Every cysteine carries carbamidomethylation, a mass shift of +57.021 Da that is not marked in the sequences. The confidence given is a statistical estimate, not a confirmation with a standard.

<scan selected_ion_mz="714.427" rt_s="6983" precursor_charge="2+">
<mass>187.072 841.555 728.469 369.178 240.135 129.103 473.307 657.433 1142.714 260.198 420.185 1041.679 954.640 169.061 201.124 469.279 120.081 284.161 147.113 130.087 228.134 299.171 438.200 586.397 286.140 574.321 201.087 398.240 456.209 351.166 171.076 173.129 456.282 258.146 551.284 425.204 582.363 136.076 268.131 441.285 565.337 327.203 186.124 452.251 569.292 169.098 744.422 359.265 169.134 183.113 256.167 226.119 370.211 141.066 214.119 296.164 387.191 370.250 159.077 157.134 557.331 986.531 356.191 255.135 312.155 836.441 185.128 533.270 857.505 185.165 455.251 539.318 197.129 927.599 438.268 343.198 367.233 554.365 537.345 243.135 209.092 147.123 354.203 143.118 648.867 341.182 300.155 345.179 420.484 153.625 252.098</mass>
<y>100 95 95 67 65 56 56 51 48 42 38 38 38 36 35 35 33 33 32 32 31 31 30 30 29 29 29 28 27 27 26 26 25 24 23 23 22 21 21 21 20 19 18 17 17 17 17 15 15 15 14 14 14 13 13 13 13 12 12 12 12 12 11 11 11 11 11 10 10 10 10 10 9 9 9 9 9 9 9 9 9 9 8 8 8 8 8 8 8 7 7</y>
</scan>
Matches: {"EGVTSLIAAINVLK": 0.99}
Calculated monoisotopic mass: 1426.8395 Da | Share of listed intensity explained: 60% | Measured neutral mass: 1426.839 Da | Order not shown by the fragments: E1-G2
Annotation:
* 129.103 = y1-H2O
* 130.087 = y1-NH3
* 147.113 = y1
* 157.134 = internal IA-CO
* 159.077 = a2
* 169.061 = b2-H2O
* 173.129 = internal VT-CO
* 183.113 = internal VT-H2O
* 185.128 = internal IA
* 186.124 = internal NV-CO
* 187.072 = b2
* 201.124 = internal VT
* 214.119 = internal NV
* 228.134 = internal IN
* 256.167 = internal IAA
* 258.146 = a3
* 260.198 = y2
* 268.131 = b3-H2O
* 286.140 = b3
* 299.171 = internal AIN
* 327.203 = internal INV
* 345.179 = internal GVTS
* 359.265 = y3
* 369.178 = b4-H2O
* 370.211 = internal AAIN
* 387.191 = b4
* 398.240 = internal AINV
* 456.209 = b5-H2O
* 456.282 = y4-NH3
* 473.307 = y4
* 569.292 = b6-H2O
* 586.397 = y5
* 657.433 = y6
* 728.469 = y7
* 841.555 = y8
* 954.640 = y9
* 1041.679 = y10
* 1142.714 = y11

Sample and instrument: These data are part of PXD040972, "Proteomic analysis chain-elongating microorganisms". Proteins were cut into peptides with trypsin. How were the spectra acquired? On Q Exactive, using HCD.